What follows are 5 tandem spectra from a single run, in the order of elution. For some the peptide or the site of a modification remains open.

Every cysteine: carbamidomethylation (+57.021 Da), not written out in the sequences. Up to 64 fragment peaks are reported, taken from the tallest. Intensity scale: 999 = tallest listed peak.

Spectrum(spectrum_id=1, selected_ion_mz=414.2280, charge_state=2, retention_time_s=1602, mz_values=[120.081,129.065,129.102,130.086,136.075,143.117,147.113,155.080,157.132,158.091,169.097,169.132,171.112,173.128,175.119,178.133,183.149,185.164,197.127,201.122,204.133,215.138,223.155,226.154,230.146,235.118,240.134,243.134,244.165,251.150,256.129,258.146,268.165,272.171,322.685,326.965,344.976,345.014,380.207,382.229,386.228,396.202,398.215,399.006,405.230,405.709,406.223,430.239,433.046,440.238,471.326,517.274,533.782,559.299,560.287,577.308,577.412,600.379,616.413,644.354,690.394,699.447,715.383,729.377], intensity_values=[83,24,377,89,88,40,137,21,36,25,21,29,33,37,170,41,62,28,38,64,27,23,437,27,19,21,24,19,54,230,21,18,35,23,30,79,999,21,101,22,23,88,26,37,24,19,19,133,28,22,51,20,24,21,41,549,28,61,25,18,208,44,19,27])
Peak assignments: 175.119 y1 | 430.239 y4 | 577.308 y5 | 690.394 y6 | 251.150 b2 | 398.215 b3 | 158.091 y1-17 | 559.299 y5-18 | 560.287 y5-17 | 380.207 b3-18 | 223.155 a2 | 256.129 internal PAS | 120.081 imm(F)
Possible identities:
1. HIFPASR	0.60
Measured neutral mass: 826.441 Da

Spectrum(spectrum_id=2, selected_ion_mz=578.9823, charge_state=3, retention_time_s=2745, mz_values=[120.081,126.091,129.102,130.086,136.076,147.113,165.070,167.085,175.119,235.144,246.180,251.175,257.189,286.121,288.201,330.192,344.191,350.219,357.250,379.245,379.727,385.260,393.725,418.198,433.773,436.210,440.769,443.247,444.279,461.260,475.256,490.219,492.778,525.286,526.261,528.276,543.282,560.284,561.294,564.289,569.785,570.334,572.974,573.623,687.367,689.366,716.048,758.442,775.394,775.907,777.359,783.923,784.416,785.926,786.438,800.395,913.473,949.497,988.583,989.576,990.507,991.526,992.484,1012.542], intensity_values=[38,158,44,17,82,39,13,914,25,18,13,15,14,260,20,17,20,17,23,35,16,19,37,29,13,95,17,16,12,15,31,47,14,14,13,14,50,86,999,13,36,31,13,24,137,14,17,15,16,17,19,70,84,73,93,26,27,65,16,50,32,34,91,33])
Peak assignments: 147.113 y1 | 357.250 y3 | 444.279 y4 | 687.367 b5 | 344.191 b5^2+ | 786.438 b6 | 393.725 b6^2+ | 949.497 b7 | 475.256 b7^2+ | 129.102 y1-18 | 130.086 y1-17 | 758.442 a6 | 572.974 precursor-18^3+ | 120.081 imm(F) | 136.076 imm(Y)
Possible identities:
1. HRVFFVYVGGESPLK	0.90
Precursor mass error: -0.1 ppm; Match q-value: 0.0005; Measured neutral mass: 1733.925 Da

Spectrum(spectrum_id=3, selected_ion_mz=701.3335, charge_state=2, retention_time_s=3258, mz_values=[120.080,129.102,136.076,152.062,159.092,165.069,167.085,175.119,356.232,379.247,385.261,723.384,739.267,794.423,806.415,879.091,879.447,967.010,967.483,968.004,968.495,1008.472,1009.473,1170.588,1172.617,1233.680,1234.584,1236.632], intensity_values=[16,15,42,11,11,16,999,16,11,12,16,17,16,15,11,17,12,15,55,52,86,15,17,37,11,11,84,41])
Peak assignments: none made
Possible identities: unknown
Measured neutral mass: 1400.652 Da

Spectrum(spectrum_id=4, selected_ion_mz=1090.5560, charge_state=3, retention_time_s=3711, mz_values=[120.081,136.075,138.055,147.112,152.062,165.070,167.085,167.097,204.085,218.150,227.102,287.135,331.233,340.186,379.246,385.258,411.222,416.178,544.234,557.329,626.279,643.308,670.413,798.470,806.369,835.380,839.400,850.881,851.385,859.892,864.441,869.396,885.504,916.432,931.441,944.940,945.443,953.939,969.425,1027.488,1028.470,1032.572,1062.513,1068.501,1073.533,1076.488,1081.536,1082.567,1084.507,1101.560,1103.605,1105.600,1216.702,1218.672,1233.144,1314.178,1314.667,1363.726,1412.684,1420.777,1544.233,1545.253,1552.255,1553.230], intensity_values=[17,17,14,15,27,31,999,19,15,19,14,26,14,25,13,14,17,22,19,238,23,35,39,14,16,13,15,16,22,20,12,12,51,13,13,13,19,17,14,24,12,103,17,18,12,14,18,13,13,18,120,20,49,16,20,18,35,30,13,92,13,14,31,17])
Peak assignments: 147.112 y1 | 218.150 y2 | 331.233 y3 | 557.329 y5 | 670.413 y6 | 798.470 y7 | 885.504 y8 | 1032.572 y9 | 1103.605 y10 | 1216.702 y11 | 1420.777 y13 | 1314.178 y24^2+ | 1363.726 y25^2+ | 287.135 b3 | 416.178 b4 | 544.234 b5 | 643.308 b6 | 806.369 b7 | 969.425 b8 | 1068.501 b9 | 953.939 b18^2+ | 1027.488 b19^2+ | 626.279 b6-17 | 859.892 b16-18^2+ | 916.432 b17-18^2+ | 944.940 b18-18^2+ | 945.443 b18-17^2+ | 227.102 internal PE | 340.186 internal IPE | 411.222 internal PELA | 120.081 imm(F) | 136.075 imm(Y)
Possible identities:
1. TGQEQVYYVGHSQGTTIGFIAFSQIPELAK	0.99
Precursor mass error: +1.8 ppm; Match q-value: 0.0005; Measured neutral mass: 3268.646 Da

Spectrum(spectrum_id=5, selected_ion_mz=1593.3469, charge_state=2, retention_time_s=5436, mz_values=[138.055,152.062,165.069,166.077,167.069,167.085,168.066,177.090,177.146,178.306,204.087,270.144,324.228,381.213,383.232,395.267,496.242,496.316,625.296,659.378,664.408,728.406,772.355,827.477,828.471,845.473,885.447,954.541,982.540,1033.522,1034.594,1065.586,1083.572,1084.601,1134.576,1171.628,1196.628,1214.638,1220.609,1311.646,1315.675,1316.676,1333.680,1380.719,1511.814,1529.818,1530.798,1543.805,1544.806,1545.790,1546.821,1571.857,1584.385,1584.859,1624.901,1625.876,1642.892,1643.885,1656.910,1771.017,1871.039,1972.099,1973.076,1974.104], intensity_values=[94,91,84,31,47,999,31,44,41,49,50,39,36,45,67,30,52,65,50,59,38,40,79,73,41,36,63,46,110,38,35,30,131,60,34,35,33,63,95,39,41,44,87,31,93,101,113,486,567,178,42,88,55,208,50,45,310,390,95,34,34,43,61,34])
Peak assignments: 381.213 y3 | 496.242 y4 | 772.355 y6 | 885.447 y7 | 1333.680 y11 | 1543.805 y13 | 1656.910 y14 | 1871.039 y16 | 1972.099 y17 | 270.144 b3 | 383.232 b4 | 496.316 b5 | 659.378 b6 | 845.473 b8 | 982.540 b9 | 1083.572 b10 | 1214.638 b11 | 1315.675 b12 | 1529.818 b14 | 1642.892 b15 | 728.406 b7-18 | 827.477 b8-18 | 1065.586 b10-18 | 1196.628 b11-18 | 1511.814 b14-18 | 1624.901 b15-18 | 954.541 a9 | 1584.859 precursor-17^2+ | 324.228 internal LIP | 395.267 internal PAII | 1316.676 b12 iso1 | 1544.806 y13 iso1 | 1643.885 b15 iso1
Possible identities:
1. TPAIIYSVHTMTTLIPILSTFLFEDFSK	0.99
Precursor mass error: +0.7 ppm; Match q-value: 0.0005; Measured neutral mass: 3184.679 Da

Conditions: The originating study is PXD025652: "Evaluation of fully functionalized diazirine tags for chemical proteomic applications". The analysed material came from Homo sapiens. Proteins were cut into peptides with trypsin. The spectra come from Orbitrap Fusion Lumos, and fragmentation was by HCD.